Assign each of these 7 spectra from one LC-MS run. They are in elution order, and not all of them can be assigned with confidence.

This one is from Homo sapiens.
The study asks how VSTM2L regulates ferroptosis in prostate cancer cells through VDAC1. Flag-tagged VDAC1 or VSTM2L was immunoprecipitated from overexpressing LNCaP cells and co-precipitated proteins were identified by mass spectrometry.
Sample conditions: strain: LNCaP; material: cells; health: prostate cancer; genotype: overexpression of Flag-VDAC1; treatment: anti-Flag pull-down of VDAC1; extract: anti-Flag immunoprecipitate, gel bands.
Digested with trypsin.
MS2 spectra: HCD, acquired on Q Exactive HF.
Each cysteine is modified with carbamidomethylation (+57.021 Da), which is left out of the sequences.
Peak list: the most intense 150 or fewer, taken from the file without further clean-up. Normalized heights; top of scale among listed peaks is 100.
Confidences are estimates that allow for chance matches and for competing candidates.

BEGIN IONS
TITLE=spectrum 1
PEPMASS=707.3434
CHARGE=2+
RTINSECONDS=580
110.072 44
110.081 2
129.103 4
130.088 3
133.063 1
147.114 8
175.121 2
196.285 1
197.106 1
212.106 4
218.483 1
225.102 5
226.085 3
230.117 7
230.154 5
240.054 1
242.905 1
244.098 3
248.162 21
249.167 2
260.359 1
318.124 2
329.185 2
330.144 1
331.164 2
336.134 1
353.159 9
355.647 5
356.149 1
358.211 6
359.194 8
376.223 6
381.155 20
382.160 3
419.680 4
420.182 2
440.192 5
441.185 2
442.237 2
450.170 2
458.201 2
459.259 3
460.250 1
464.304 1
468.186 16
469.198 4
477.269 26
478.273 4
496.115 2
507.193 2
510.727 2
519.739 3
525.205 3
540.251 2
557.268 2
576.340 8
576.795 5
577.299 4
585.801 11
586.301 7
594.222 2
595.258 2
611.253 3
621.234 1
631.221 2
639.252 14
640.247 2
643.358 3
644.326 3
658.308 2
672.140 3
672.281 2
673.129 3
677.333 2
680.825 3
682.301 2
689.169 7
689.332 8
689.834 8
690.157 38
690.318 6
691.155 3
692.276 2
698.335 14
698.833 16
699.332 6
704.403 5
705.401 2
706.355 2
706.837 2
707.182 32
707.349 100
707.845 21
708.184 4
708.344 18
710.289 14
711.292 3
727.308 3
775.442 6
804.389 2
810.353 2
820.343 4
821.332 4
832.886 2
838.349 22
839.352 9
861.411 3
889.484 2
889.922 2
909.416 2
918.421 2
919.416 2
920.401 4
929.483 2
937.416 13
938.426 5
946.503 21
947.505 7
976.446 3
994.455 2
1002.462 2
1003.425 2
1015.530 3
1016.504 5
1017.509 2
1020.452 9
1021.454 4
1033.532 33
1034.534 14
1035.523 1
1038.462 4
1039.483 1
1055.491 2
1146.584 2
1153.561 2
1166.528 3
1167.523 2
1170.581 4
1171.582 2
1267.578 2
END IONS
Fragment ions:
147.11  y1
248.16  y2
576.34  y5
704.40  y6
710.29  b5
355.65  b5 2+
838.35  b6
419.68  b6 2+
1166.53  b9
1267.58  b10
129.10  y1-H2O
130.09  y1-NH3
230.15  y2-H2O
692.28  b5-H2O
820.34  b6-H2O
821.33  b6-NH3
810.35  a6
698.34  p-H2O 2+
698.83  p-NH3 2+
707.35  p 2+
329.19  internal-QTV
249.17  y2 M+1
356.15  b5 2+ M+1
420.18  b6 2+ M+1
699.33  p-NH3 2+ M+1
705.40  y6 M+1
707.85  p 2+ M+1
708.34  p 2+ M+2
711.29  b5 M+1
839.35  b6 M+1
1167.52  b9 M+1
Candidates:
  CYEKEQQTVTK - 65%

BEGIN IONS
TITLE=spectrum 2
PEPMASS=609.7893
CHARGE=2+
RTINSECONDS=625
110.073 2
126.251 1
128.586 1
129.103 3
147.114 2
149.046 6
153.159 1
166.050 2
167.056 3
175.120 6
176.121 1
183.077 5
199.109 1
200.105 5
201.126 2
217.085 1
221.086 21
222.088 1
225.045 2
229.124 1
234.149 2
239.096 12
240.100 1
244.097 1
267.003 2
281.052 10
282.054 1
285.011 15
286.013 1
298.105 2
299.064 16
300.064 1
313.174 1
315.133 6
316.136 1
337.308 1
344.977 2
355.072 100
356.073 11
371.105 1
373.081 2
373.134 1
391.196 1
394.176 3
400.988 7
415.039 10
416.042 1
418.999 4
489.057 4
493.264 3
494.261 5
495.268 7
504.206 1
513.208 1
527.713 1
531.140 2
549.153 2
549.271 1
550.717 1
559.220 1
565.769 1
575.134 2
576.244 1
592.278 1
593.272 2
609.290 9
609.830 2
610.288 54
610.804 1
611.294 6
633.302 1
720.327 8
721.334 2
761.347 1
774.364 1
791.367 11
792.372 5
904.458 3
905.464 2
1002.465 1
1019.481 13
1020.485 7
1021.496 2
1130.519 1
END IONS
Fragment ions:
175.12  y1
391.20  y3
633.30  y5
720.33  y6
791.37  y7
904.46  y8
1019.48  y9
200.11  b2
315.13  b3
1002.47  y9-NH3
1130.52  y10-NH3
565.77  y10-NH3 2+
183.08  b2-NH3
298.11  b3-NH3
176.12  y1 M+1
316.14  b3 M+1
721.33  y6 M+1
792.37  y7 M+1
905.46  y8 M+1
1020.49  y9 M+1
1021.50  y9 M+2
Candidates:
  AQDLASNQSER - 99%
Intensity explained: 19%
Residues the ladder does not order: A1-Q2, N7-Q8, S9-E10

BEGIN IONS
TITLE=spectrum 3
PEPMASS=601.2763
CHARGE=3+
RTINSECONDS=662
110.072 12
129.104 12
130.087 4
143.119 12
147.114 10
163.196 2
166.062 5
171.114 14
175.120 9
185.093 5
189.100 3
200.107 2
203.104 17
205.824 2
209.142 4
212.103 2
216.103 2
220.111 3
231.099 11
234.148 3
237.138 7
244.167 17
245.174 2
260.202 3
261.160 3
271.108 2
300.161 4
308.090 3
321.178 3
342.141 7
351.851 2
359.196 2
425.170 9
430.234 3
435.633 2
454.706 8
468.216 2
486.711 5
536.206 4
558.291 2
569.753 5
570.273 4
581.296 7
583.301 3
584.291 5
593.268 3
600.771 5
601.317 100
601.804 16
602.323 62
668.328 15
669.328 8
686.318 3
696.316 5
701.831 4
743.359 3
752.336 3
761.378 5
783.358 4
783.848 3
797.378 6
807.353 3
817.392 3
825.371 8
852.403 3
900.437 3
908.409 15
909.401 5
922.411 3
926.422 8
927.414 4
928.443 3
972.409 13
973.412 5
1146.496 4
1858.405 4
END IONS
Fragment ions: no ion series assigned
Candidates: none found

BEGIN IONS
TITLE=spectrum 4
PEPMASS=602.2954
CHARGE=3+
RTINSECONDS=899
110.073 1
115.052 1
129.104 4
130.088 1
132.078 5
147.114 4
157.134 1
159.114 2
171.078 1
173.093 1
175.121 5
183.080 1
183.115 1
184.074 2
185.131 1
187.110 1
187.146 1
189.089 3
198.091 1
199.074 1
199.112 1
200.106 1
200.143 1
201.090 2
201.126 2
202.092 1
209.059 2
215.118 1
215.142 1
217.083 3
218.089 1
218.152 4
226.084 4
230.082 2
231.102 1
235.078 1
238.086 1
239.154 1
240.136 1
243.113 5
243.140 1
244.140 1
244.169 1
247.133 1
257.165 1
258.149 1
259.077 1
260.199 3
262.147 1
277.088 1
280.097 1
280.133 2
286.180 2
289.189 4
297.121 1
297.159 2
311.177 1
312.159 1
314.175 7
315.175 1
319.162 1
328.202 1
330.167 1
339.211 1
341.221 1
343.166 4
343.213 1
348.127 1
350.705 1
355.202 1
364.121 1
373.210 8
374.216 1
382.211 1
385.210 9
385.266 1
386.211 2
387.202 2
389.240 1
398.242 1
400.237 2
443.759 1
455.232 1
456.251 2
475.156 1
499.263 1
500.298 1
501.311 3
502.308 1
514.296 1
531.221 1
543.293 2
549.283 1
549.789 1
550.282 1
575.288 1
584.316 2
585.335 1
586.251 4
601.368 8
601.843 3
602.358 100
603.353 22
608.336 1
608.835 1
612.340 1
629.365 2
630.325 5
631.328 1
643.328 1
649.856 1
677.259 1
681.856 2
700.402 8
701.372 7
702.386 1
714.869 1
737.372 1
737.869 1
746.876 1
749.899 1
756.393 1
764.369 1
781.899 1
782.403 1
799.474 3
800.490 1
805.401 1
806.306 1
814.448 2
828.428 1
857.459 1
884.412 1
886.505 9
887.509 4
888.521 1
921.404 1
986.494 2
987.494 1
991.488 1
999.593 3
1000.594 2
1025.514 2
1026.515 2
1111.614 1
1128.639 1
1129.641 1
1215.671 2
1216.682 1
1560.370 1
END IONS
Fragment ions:
147.11  y1
373.21  y3
187.11  y3 2+
501.31  y4
629.37  y5
700.40  y6
350.71  y6 2+
799.47  y7
400.24  y7 2+
886.51  y8
443.76  y8 2+
999.59  y9
500.30  y9 2+
1128.64  y10
1215.67  y11
608.34  y11 2+
681.86  y12 2+
781.90  y14 2+
243.11  b2
677.26  b6
806.31  b7
129.10  y1-H2O
130.09  y1-NH3
258.15  y2-H2O
355.20  y3-H2O
612.34  y5-NH3
1111.61  y10-NH3
649.86  y12-CH4SO 2+
737.37  y13-H2O 2+
749.90  y14-CH4SO 2+
226.08  b2-NH3
297.12  b3-NH3
215.12  a2
312.16  internal-SEL-H2O
328.20  internal-AQK
330.17  internal-SEL
348.13  internal-AEM[Oxidation]
364.12  internal-EM[Oxidation]S
374.22  y3 M+1
608.84  y11 2+ M+1
737.87  y13-H2O 2+ M+1
782.40  y14 2+ M+1
887.51  y8 M+1
1000.59  y9 M+1
1129.64  y10 M+1
1216.68  y11 M+1
Candidates:
  NQAEM[Oxidation]SELSVAQKPEK - 99%
Intensity explained: 25%
Residues the ladder does not order: N1-Q2, A3-E4, P14-E15

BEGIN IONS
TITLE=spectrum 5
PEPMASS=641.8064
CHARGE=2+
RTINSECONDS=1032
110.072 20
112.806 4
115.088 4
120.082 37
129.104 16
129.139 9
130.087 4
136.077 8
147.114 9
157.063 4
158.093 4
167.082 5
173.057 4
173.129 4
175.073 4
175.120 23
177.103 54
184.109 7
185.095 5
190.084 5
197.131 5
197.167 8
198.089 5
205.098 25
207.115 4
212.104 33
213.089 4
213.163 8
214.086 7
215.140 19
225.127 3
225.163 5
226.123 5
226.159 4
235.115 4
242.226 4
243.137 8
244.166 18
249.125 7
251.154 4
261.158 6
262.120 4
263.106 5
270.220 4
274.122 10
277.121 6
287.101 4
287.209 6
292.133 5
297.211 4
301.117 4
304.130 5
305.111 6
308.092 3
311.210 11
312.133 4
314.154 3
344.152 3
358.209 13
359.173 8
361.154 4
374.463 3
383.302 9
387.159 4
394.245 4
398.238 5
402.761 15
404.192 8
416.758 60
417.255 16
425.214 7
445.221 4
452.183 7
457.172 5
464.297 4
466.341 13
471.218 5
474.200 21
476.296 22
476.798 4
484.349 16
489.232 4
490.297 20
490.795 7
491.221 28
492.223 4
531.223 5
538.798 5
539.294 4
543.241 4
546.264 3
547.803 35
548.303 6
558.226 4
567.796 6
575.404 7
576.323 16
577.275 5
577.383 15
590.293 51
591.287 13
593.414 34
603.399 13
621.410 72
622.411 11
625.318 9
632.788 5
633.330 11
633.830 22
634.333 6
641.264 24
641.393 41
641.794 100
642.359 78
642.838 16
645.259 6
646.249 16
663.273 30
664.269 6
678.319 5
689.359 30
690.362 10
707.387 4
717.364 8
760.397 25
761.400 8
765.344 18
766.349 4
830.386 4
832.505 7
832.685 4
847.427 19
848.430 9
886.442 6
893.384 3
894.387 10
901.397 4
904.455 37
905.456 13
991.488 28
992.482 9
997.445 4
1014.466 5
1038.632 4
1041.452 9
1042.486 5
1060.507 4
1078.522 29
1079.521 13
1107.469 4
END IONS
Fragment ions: no ion series assigned
Candidates: not identified

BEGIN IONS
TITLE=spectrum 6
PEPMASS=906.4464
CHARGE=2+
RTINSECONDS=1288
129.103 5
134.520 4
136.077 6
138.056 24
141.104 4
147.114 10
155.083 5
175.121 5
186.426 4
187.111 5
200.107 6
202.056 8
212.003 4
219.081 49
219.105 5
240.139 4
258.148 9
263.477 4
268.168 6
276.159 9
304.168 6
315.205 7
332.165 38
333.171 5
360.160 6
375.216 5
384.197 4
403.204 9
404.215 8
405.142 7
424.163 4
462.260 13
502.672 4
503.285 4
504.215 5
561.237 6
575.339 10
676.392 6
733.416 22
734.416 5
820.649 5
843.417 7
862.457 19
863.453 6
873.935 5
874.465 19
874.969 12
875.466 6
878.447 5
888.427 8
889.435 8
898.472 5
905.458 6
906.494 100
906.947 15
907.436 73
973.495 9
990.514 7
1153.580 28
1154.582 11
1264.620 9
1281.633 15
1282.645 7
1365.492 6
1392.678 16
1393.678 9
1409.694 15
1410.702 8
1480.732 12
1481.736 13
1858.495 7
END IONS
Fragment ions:
147.11  y1
276.16  y2
462.26  y4
575.34  y5
676.39  y6
733.42  y7
862.46  y8
990.51  y9
1153.58  y10
1281.63  y11
1409.69  y12
1480.73  y13
219.08  b2
332.17  b3
403.20  b4
129.10  y1-H2O
258.15  y2-H2O
973.50  y9-NH3
1264.62  y11-NH3
1392.68  y12-NH3
155.08  b2-CH4SO
268.17  b3-CH4SO
304.17  a3
187.11  internal-SV
136.08  Imm-Y
333.17  b3 M+1
734.42  y7 M+1
863.45  y8 M+1
1154.58  y10 M+1
1282.65  y11 M+1
1393.68  y12-NH3 M+1
1410.70  y12 M+1
1481.74  y13 M+1
Candidates:
  AM[Oxidation]LAQQYQEGTLSVEK - 99%
Intensity explained: 49%
Residues the ladder does not order: A1-M2, S13-V14

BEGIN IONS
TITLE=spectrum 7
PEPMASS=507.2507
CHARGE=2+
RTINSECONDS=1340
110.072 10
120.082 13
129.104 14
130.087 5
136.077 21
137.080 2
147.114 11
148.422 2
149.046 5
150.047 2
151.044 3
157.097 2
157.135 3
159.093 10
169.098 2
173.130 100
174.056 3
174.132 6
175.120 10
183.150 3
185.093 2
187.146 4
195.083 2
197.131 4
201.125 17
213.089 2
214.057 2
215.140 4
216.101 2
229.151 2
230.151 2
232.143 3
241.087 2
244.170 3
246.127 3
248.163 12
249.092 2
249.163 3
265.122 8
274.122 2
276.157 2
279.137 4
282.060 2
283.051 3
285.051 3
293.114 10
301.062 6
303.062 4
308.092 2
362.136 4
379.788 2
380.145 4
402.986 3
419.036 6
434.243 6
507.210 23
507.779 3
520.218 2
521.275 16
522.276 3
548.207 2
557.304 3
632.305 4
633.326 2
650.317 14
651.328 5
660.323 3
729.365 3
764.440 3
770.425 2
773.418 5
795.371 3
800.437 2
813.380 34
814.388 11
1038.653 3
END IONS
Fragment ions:
147.11  y1
248.16  y2
434.24  y3
521.28  y4
650.32  y5
813.38  y6
201.13  b2
129.10  y1-H2O
130.09  y1-NH3
230.15  y2-H2O
632.31  y5-H2O
795.37  y6-H2O
173.13  a2
246.13  internal-SW-CO
265.12  internal-YE-CO
274.12  internal-SW
293.11  internal-YE
362.14  internal-YES-H2O
380.15  internal-YES
136.08  Imm-Y
159.09  Imm-W
137.08  Imm-Y M+1
174.13  a2 M+1
522.28  y4 M+1
814.39  y6 M+1
Candidates:
  SLYESWTK - 99%
Intensity explained: 62%
Residues the ladder does not order: S1-L2